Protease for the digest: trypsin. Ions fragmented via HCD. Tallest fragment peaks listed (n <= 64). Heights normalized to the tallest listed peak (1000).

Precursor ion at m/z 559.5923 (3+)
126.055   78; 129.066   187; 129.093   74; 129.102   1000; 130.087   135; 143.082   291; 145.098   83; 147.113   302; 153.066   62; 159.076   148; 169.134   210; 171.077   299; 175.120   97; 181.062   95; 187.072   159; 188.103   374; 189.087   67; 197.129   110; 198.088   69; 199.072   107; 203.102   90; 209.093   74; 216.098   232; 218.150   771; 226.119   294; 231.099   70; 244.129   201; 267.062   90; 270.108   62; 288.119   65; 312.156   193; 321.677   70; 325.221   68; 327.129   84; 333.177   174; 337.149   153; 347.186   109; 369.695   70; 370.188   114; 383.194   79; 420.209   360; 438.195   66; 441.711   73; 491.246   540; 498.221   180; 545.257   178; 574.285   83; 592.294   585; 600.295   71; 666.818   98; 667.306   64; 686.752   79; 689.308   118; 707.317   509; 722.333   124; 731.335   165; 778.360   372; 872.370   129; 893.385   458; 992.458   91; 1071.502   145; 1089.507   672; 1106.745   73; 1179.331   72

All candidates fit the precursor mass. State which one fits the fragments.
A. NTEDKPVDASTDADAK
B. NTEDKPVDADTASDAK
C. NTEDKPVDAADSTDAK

Choose B, NTEDKPVDADTASDAK. In terms of matched b and y ions, the counts are 12 for A, 15 for B and 12 for C.

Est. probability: 99%
Peak annotations: y1-H2O+ 129.102, y2+ 218.150, y11+ 1089.507, y6+ 592.294, y5+ 491.246, y7+ 707.317, y9+ 893.385, a2+ 188.103, y8+ 778.360, y4+ 420.209, y1+ 147.113, b2+ 216.098, internal PV-CO 169.134, internal DK 244.129, internal PVD 312.156, internal PVDAD 498.221, y11++ 545.257, y3+ 333.177, y14++ 731.335, internal DA 187.072, internal AS 159.076, y11-H2O+ 1071.502, y1-NH3+ 130.087, y14-H2O++ 722.333, y7-H2O+ 689.308, internal PV 197.129, b2-NH3+ 199.072, y13++ 666.818, y10+ 992.458, internal TE-CO 203.102, b3-H2O+ 327.129, y6-H2O+ 574.285, internal PVDA 383.194, y12-H2O++ 600.295, internal TE 231.099, b2-H2O+ 198.088, y9-H2O++ 438.195, internal ADT 288.119, b6-H2O+ 667.306, internal ADT-H2O 270.108